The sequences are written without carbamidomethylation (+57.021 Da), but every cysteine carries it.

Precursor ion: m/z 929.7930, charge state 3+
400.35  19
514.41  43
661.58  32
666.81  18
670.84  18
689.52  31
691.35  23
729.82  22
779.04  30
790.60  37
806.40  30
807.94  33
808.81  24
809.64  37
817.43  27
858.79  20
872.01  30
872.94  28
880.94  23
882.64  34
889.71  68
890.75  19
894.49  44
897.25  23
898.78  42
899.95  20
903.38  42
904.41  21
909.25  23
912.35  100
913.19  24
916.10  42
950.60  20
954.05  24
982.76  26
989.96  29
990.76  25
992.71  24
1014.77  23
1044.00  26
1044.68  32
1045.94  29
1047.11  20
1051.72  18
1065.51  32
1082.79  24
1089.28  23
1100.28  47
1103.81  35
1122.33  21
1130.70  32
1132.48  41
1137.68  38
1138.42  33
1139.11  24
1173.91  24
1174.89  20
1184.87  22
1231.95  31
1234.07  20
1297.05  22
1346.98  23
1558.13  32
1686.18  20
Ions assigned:
400.35 y3
514.41 y4
661.58 y5
689.52 b6
729.82 b13^2+
779.04 b14^2+
790.60 y6
889.71 y7
890.75 y7 13C
1044.68 b9
1103.81 y9
1137.68 b21^2+
1173.91 b10
1231.95 y11
1558.13 y14
Candidate sequences:
* DVM[+15.9949]DIVQNLEGNIVGADVVEFNPQR 99%
Theoretical neutral mass: 2786.3545 Da; Precursor mass error: +1.0 ppm; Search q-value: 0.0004; Neutral mass: 2786.357 Da

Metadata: The sample was prepared from Selaginella moellendorffii. The sample: run type: fraction series; material: green tissue; extract: native protein extract, size exclusion chromatography; fraction: SEC fraction 33. Digestion enzyme: trypsin. Tandem mass spectra were obtained on Orbitrap Fusion Lumos. Fragments were measured at unit resolution, so match them within 0.5 m/z.